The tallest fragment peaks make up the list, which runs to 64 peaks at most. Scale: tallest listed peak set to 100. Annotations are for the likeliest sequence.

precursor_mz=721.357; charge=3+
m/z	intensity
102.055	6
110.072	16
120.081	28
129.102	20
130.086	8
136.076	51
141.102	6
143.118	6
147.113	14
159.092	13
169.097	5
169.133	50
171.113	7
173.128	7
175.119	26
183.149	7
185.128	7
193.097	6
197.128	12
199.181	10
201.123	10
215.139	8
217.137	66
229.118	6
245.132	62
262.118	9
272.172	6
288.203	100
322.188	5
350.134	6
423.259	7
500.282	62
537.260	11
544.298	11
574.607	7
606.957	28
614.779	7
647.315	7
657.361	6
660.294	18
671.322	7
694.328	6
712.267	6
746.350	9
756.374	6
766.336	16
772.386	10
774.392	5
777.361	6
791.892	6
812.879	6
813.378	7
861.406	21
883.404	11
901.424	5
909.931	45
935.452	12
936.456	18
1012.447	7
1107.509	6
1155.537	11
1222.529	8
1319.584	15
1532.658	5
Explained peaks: 129.102: y1-H2O | 130.086: y1-NH3 | 136.076: immonium Y | 147.113: y1 | 217.137: a2 | 245.132: b2 | 350.134: YDA internal | 423.259: y3 | 606.957: y16^3+ | 647.315: b6-H2O | 657.361: y5 | 772.386: y6 | 901.424: y16-NH3^2+ | 909.931: y16^2+ | 935.452: y7 | 1155.537: y9
Candidate sequences:
1) IMVGTYALSAGYYDAYYLK: 90%
Modifications: none
Elemental formula: C103H148N20O29S
Share of listed intensity explained: 36%
Bonds covered: 8 of 18
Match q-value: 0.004
Neutral mass: 2161.049 Da
Residues the ladder does not order: I1-M2, G4-A10, G11-Y12, A15-Y16, Y17-L18

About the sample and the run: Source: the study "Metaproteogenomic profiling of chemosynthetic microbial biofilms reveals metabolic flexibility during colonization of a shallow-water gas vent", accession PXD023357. Proteins extracted in Laemmli buffer with DTT, sonication, 95 °C, then urea; SDS-PAGE in-gel tryptic digest; label-free nanoLC-MS/MS on C18 with Q Exactive HF, data-dependent top-20 HCD; X!Tandem search against metagenomes. Conditions of this sample: organism: microbial mat metagenome (Epsilon- and Gammaproteobacteria); material: filamentous microbial biofilm; setting: shallow-water marine gas vent, about 3 m depth; extract: total protein, Laemmli buffer and urea, in-gel trypsin digest; method: label-free nanoLC-MS/MS, C18, Q Exactive HF, data-dependent acquisition. Cleaved with trypsin.